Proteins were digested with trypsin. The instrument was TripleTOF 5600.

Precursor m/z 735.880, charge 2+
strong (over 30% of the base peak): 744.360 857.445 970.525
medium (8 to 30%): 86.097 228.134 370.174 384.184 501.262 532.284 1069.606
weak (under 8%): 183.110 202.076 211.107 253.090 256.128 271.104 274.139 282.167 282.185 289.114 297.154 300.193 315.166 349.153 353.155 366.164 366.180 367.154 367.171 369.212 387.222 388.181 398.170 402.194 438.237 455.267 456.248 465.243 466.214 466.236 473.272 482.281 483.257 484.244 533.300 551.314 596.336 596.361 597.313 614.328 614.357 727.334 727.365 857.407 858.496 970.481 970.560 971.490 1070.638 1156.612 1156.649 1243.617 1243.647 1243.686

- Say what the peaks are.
  y5	532.28
y7 +PD	744.36
y8 +L	857.45
y9 +I	970.53
y10 +V	1069.61
y11 +S	1156.65
y12 +S	1243.65
b2 +IN	228.13
b3 +S	315.17
b4 +S	402.19
b5 +V	501.26
b6 +I	614.36
y7-NH3	727.33
b2-NH3	211.11
b3-H2O	297.15
b4-H2O	384.18
b5-H2O	483.26
b5-NH3	484.24
b6-H2O	596.34
b6-NH3	597.31
a5	473.27
parent-NH3++	727.37
internal SSV-H2O	256.13
internal NSS-H2O	271.10
internal SSV	274.14
internal SVI-H2O	282.19
internal NSS	289.11
internal SVI	300.19
internal SSVI	387.22
internal NSSV	388.18
internal PDNA	398.17
imm L/I	86.10

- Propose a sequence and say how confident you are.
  {"INSSVILPDNAATR": "very strong, 99%"}

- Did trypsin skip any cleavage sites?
  It has none.

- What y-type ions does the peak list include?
  y5, y7, y8, y9, y10, y11 and y12.